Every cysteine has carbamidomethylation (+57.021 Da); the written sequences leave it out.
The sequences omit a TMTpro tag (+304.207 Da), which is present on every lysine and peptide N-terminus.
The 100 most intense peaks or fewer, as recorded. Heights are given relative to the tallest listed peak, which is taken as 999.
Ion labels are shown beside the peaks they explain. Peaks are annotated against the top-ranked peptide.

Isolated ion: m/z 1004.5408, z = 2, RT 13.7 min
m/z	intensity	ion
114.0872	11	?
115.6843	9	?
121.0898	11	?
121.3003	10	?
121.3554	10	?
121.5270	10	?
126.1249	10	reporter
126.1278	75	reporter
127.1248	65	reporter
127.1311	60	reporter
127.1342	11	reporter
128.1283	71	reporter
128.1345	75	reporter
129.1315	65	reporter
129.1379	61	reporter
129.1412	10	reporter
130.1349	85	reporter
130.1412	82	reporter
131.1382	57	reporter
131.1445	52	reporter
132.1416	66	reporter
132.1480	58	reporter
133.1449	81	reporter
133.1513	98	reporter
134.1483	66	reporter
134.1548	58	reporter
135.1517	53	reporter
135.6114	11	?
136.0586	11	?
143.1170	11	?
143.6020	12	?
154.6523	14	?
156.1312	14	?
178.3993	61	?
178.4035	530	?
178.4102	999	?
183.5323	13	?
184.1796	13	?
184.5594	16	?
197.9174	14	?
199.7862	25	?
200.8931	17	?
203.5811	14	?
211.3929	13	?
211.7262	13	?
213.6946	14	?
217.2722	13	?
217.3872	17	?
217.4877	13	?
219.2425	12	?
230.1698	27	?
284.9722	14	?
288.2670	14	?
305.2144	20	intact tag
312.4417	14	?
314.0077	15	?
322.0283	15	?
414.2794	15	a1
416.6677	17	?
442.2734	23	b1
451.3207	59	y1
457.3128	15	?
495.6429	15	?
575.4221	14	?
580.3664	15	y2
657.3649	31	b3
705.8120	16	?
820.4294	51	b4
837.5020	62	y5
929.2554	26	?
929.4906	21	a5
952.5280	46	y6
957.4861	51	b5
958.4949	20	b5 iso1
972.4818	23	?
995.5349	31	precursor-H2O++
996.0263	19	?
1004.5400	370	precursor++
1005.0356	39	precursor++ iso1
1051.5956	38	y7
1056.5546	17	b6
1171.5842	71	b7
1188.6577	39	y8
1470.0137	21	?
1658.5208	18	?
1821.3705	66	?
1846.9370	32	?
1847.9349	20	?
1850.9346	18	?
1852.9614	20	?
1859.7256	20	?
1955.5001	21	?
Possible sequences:
1. HSQYHVDGSLEK 99%
Modifications: only the fixed ones | Calculated mass: 2007.0671 Da | Mass error: -0.0 ppm | Share of listed intensity explained: 49% | Backbone bonds with an ion: 8 of 11 | Taxon: Homo sapiens | Neutral mass: 2007.067 Da | Order taken from the database: S2-Q3, G8-L10

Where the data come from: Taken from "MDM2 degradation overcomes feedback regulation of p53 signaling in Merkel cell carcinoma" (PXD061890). The sample material stems from Homo sapiens. The proteins had been digested by trypsin. Recorded with HCD fragmentation (instrument: Orbitrap Fusion Lumos).